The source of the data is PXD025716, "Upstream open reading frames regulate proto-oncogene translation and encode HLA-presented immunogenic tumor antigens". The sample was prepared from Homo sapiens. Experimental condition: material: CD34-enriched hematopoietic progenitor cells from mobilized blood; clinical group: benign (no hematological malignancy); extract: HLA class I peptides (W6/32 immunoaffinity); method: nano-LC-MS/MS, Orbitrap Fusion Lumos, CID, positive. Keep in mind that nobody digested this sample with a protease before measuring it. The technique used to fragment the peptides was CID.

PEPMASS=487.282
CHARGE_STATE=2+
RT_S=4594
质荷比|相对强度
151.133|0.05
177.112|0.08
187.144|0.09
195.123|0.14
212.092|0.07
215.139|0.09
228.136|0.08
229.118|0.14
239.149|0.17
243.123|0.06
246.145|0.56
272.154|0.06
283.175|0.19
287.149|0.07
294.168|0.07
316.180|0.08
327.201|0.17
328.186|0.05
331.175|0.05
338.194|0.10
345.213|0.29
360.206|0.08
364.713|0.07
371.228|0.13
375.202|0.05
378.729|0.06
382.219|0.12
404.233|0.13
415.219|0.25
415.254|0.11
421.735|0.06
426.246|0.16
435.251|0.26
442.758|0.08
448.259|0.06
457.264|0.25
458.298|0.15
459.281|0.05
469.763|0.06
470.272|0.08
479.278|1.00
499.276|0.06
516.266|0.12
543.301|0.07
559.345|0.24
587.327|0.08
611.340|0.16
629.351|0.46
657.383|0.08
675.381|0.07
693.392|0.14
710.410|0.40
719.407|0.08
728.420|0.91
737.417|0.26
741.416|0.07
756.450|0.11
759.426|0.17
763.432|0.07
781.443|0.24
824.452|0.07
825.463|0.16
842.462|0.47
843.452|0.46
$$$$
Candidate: TLAETLVNL
Assignment confidence: 0.99
Mods: none; Molecular formula: C43H76N10O15; Bond coverage: 6 of 8; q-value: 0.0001; Organism: Homo sapiens; Stretches of unproven order: T1-L2, A3-E4
Peak annotations: a2 at 187.144 | b2 at 215.139 | y2-18 at 228.136 | y2-17 at 229.118 | y2 at 246.145 | y3-18 at 327.201 | y3-17 at 328.186 | y3 at 345.213 | b4 at 415.219 | y4 at 458.298 | b5 at 516.266 | y5 at 559.345 | b6-18 at 611.340 | b6 at 629.351 | b7-18 at 710.410 | b7 at 728.420 | y7-18 at 741.416 | y7 at 759.426 | b8-18 at 824.452 | b8 at 842.462